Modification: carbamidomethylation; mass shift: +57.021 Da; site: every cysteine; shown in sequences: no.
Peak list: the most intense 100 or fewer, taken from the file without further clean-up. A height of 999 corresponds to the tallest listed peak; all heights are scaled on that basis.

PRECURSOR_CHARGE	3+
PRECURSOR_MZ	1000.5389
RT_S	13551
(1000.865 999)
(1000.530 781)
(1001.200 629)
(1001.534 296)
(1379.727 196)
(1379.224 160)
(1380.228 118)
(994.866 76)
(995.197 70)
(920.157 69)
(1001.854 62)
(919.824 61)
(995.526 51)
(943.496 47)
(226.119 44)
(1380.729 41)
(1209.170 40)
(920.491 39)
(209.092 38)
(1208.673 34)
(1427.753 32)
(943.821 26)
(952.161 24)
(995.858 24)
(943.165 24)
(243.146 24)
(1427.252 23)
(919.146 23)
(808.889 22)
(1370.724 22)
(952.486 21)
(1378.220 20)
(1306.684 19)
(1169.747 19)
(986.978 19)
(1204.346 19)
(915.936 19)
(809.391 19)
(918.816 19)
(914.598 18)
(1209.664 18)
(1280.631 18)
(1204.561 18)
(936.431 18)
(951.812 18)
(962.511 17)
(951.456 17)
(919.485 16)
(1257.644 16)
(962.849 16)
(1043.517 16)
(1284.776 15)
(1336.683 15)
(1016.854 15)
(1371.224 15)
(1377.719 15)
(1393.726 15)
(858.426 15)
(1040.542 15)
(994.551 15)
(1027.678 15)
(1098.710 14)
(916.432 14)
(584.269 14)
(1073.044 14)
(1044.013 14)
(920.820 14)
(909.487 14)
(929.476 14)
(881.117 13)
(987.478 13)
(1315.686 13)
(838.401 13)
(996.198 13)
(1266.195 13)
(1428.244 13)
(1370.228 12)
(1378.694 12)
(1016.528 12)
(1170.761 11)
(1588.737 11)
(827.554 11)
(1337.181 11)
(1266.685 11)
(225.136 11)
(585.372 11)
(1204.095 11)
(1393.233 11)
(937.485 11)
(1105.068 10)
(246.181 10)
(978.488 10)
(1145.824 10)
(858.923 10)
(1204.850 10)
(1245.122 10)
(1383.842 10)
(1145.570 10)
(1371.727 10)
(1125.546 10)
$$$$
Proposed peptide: NKPEDYQGGRTGEAIVDAALSALRQLVK
Confidence in the match: 99%
Modifications: none
Chemical formula: C129H215N39O43
Mass error: +3.8 ppm
Intensity explained: 32%
Source protein: Protein disulfide-isomerase A6 (Pdia6, Q922R8)
Position in protein: 109-136
Species: Mus musculus
Neutral mass: 2998.595 Da
Order not shown by the fragments: N1-K2, P3-E4, Y6-I15, A22-L26
Fragment matches: 225.136: b(2)-18, 226.119: b(2)-17, 243.146: b(2), 246.181: y(2), 584.269: b(5), 585.372: y(11)^2, 808.889: b(15)^2, 809.391: b(15)^2+i, 827.554: y(7), 858.426: b(16)^2, 858.923: b(16)^2+i, 914.598: y(8), 915.936: b(17)^2, 916.432: b(17)^2+i, 919.824: y(26)^3, 920.157: y(26)^3+i, 920.491: y(26)^3+2i, 920.820: y(26)^3+3i, 951.456: b(18)^2, 986.978: b(19)^2, 987.478: b(19)^2+i, 994.551: prec-18^3, 994.866: prec-17^3, 995.197: prec-17^3+i, 995.526: prec-17^3+2i, 995.858: prec-17^3+3i, 1027.678: y(9), 1043.517: b(20)^2, 1044.013: b(20)^2+i, 1098.710: y(10), 1169.747: y(11), 1170.761: y(11)+i, 1208.673: y(23)^2, 1209.170: y(23)^2+i, 1209.664: y(23)^2+2i, 1266.195: y(24)^2, 1284.776: y(12), 1370.228: y(26)-18^2, 1370.724: y(26)-18^2+i, 1371.224: y(26)-18^2+2i, 1371.727: y(26)-18^2+3i, 1377.719: b(26)^2, 1378.220: b(26)^2+i, 1379.224: y(26)^2, 1379.727: y(26)^2+i, 1380.228: y(26)^2+2i, 1380.729: y(26)^2+3i, 1383.842: y(13), 1427.252: b(27)^2, 1427.753: b(27)^2+i, 1428.244: b(27)^2+2i

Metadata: The analysed material came from Mus musculus. Experimental condition: material: primary hepatocytes; genotype: liver-specific Cluh knockout. Digestion was done with trypsin. For these measurements the instrument was Q Exactive and fragmentation was done by HCD.